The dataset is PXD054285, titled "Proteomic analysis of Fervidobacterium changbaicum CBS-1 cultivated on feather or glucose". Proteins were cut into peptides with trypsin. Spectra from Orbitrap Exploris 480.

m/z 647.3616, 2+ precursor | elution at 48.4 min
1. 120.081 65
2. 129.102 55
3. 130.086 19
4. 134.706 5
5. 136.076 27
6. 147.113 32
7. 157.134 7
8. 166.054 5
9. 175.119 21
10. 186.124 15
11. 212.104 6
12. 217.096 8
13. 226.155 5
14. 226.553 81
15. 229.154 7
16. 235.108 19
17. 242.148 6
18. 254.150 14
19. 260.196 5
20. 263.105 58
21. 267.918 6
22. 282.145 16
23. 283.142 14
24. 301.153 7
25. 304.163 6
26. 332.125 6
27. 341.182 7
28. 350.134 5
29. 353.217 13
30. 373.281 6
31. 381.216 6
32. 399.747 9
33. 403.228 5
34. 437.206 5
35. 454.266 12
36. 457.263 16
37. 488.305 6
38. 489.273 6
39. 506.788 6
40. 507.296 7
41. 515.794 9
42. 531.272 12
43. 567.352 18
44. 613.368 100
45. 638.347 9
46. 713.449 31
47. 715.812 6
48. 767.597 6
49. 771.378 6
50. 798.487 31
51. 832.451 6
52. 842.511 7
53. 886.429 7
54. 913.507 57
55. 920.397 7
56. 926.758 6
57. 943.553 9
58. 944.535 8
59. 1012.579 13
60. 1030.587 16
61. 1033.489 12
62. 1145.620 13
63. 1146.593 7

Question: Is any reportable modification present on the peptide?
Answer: Yep: cyclisation to pyroglutamate on the N-terminus.

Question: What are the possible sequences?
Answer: [Gln->pyro-Glu]-QAVVDGKPLVER
Reliability: 99%

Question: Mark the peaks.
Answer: y5 (613.37); y8 (913.51); y7 (798.49); y1 (175.12); b3 (282.15); y8(2+) (457.26); a3 (254.15); a4 (353.22); y9 (1012.58); precursor-H2O(2+) (638.35); y7(2+) (399.75); b7(2+) (341.18); int(DGK) (301.15); y9(2+) (506.79); b4 (381.22); y2 (304.16); y3 (403.23)

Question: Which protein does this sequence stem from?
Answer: Ion-translocating oxidoreductase complex subunit C (rnfC, A0ABX5QUL3), residues 269 to 280.

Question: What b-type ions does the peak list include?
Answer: b3, b4 and b7.